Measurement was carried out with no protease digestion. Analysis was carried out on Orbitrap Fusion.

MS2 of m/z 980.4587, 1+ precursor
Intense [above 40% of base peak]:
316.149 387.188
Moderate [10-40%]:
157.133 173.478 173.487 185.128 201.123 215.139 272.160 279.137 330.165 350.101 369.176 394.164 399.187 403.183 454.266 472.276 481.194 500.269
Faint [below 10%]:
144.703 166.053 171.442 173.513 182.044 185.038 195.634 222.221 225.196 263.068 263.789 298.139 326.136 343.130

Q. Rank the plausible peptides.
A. ALSDISDM[Oxidation]L (0.99)

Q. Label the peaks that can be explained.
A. {"157.133": "a2", "185.128": "b2", "201.123": "int. LS", "215.139": "y2-64", "263.068": "int. DM[Oxidation]", "272.160": "b3", "279.137": "y2", "298.139": "int. LSD-18", "316.149": "int. LSD", "330.165": "y3-64", "350.101": "int. SDM[Oxidation]", "369.176": "b4-18", "387.188": "b4", "394.164": "y3", "403.183": "int. SDIS", "472.276": "a5", "481.194": "y4", "500.269": "b5"}